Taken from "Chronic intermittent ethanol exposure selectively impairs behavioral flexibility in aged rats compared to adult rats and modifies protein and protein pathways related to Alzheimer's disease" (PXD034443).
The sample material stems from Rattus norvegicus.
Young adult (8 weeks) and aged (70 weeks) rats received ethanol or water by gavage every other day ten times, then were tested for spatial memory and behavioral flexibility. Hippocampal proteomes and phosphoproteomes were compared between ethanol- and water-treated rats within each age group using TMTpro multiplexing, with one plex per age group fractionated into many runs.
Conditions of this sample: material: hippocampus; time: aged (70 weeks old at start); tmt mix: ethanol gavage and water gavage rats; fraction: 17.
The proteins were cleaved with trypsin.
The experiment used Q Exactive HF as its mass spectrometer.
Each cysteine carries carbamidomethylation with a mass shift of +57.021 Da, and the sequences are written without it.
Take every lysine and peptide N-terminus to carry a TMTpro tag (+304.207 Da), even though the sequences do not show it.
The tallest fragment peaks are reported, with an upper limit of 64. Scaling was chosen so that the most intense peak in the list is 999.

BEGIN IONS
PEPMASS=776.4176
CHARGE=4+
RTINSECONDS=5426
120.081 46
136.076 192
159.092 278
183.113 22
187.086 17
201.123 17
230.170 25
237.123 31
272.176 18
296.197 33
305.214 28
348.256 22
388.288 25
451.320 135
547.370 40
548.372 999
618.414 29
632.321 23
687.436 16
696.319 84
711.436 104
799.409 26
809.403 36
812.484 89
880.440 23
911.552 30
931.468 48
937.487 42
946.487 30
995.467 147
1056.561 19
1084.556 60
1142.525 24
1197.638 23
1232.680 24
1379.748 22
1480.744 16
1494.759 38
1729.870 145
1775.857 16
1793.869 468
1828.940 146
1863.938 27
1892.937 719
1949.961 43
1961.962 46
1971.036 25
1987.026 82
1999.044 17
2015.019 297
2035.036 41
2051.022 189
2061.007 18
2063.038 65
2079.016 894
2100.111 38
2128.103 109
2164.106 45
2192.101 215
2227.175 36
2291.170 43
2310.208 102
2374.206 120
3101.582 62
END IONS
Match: M[+15.9949]EDIADFPVRPSDVWIVTYPK, almost certain
Mods: oxidation on M1
Calculated mass: 3101.6393 Da
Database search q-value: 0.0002
Protein match: Sulfotransferase 4A1 (Sult4a1, P63047)
Residues: 35-55
Organism: Rattus norvegicus
Order taken from the database: M1-D3, F7-R10, P11-D13
Annotated peaks:
- 451.320: y_1+
- 548.372: y_2+
- 711.436: y_3+
- 812.484: y_4+
- 911.552: y_5+
- 696.319: b_3+
- 809.403: b_4+
- 880.440: b_5+
- 995.467: b_6+
- 1494.759: b_10+
- 1793.869: b_13+
- 1892.937: b_14+
- 2079.016: b_15+
- 2192.101: b_16+
- 2291.170: b_17+
- 632.321: b_3-CH4SO+
- 931.468: b_6-CH4SO+
- 1729.870: b_13-CH4SO+
- 1775.857: b_13-H2O+
- 1828.940: b_14-CH4SO+
- 2015.019: b_15-CH4SO+
- 2061.007: b_15-H2O+
- 2128.103: b_16-CH4SO+
- 2227.175: b_17-CH4SO+
- 2374.206: b_18-H2O+
- 2051.022: a_15+
- 2164.106: a_16+
- 183.113: int VT-H2O
- 201.123: int VT
- 120.081: imm F
- 136.076: imm Y
- 159.092: imm W
- 305.214: tag ion